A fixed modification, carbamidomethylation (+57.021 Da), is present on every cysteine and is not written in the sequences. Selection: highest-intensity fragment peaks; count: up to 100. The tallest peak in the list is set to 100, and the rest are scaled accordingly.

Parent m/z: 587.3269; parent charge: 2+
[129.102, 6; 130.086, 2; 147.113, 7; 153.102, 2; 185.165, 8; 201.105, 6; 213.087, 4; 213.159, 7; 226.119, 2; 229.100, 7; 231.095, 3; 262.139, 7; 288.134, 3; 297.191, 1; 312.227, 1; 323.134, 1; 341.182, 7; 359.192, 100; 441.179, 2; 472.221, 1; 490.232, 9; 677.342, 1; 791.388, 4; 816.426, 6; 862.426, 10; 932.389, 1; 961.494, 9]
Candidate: VLVANNSDTLK, 99%
Mods: none; Formula: C50H88N14O18; Bond coverage: 5 of 10; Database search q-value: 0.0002; Residues whose order the peaks leave open: V1-L2, N6-L10
Peak identities:
y1-H2O	129.102
y1-NH3	130.086
y1	147.113
a2	185.165
b2	213.159
b3	312.227
y6	677.342
y7	791.388
y8	862.426
y9	961.494

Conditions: Proteolysis was carried out with trypsin. The spectra were recorded on Orbitrap Fusion Lumos.